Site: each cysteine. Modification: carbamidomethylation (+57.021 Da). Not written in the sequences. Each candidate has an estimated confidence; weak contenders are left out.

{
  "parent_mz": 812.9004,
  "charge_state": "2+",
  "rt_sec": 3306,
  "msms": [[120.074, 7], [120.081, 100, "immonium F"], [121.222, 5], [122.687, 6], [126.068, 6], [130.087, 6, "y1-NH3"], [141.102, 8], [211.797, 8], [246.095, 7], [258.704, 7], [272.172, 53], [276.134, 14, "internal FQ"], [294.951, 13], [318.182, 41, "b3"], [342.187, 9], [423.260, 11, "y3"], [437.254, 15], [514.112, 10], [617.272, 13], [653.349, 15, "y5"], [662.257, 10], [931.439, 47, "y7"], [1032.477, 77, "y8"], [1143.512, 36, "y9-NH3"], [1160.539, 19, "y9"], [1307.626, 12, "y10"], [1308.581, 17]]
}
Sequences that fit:
- LGFFQTYDTEYLK | 99%
Monoisotopic mass: 1623.7821 Da
Precursor mass error: +2.6 ppm
Share of listed intensity explained: 66%
Organism: Homo sapiens

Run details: The sample analysed here came from Homo sapiens. Proteolysis was carried out with trypsin. Ions fragmented via HCD.